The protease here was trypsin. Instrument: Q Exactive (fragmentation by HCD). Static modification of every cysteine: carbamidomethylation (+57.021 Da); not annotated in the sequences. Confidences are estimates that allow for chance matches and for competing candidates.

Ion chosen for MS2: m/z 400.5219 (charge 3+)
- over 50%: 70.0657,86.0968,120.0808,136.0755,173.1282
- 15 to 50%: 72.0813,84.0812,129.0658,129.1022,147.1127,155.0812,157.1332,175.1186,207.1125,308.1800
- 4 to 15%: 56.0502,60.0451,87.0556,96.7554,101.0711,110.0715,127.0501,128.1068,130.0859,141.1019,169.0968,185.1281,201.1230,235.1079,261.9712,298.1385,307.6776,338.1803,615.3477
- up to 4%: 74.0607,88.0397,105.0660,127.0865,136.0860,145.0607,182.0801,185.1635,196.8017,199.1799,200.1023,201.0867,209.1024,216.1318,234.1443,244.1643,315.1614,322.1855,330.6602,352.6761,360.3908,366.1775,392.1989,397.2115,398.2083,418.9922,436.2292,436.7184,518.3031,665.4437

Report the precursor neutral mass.
Multiplying (m/z − 1.00728) by 3 gives a neutral mass of 1198.544 Da.

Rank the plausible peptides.
  AYSFAHASMSK, 0.95

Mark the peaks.
ion	m/z
imm(S)	60.05
y1 2+	74.06
imm(K-NH3)	84.08
imm(H)	110.07
imm(F)	120.08
y1-H2O	129.10
y1-NH3	130.09
imm(Y)	136.08
y1	147.11
a2	207.11
y2-H2O	216.13
y2	234.14
b2	235.11
y6 2+	330.66
y7 2+	366.18

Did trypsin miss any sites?
Missed sites: 0.

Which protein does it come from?
Peptidase M14 domain-containing protein (TRIADDRAFT_35864, B3RVR7, Trichoplax adhaerens), residues 199 to 209.

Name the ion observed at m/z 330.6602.
For m/z 330.6602, the assignment is y6 2+: the last 6 residues (HASMSK), charge 2+.

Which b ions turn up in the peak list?
b2.